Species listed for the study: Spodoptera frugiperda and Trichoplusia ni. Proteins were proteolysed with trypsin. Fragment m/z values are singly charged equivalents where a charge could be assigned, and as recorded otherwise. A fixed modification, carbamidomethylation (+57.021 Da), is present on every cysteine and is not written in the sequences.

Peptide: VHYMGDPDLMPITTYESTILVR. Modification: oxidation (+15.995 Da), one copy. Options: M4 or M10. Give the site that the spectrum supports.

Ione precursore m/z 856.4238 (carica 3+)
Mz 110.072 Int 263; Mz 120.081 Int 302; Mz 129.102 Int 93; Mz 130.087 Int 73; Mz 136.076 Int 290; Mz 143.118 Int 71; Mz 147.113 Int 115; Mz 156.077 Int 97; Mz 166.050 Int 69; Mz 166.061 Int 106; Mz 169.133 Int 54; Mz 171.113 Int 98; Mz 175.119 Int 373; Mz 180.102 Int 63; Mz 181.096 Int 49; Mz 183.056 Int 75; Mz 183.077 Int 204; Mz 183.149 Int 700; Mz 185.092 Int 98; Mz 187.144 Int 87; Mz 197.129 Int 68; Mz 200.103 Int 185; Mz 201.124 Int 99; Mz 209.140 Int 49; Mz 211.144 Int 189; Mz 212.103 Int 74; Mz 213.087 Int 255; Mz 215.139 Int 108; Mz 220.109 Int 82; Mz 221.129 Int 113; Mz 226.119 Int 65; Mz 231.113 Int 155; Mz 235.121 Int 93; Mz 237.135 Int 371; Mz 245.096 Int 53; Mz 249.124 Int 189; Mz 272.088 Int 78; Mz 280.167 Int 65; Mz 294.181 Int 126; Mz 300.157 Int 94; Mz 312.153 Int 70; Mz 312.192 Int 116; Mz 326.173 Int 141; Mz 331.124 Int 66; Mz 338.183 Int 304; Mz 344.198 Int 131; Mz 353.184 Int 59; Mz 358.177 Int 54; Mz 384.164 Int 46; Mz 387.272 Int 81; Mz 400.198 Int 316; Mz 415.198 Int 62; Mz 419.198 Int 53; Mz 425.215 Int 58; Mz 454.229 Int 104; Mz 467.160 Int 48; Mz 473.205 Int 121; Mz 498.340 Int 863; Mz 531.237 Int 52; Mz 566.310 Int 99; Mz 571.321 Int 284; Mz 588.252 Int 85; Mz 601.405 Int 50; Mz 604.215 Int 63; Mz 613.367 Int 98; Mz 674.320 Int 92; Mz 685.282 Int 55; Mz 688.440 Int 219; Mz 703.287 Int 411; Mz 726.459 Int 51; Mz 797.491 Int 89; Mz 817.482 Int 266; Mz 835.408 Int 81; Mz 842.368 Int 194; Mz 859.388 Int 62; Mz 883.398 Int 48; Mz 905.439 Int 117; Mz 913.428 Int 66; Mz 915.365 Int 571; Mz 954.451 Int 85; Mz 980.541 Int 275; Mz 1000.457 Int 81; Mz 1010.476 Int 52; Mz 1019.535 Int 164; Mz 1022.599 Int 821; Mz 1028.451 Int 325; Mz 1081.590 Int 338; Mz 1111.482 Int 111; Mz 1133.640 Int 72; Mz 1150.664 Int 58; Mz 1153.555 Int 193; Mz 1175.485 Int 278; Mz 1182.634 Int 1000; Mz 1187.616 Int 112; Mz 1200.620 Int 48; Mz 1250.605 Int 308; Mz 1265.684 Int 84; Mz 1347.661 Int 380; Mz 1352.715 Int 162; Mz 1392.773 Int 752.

The peptide is VHYMGDPDLM[Oxidation]PITTYESTILVR, with the modification on M10. M10, not M4, is consistent with b6 at 703.287, b8 at 915.365 and b9 at 1028.451.

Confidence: high, 99%
Interpreted peaks:
  175.119 y1
  387.272 y3
  601.405 y5
  688.440 y6
  817.482 y7
  980.541 y8
  1081.590 y9
  1182.634 y10
  1392.773 y12
  237.135 b2
  400.198 b3
  531.237 b4
  703.287 b6
  915.365 b8
  1028.451 b9
  1175.485 b10
  685.282 b6-H2O
  1111.482 b10-CH4SO
  209.140 a2
  1000.457 a9
  294.181 int(PIT-H2O)
  312.192 int(PIT)
  326.173 int(PDL)
  358.177 int(LM[Oxidation]P)
  467.160 int(YMGD)
  473.205 int(PDLM[Oxidation])
  110.072 imm. H
  136.076 imm. Y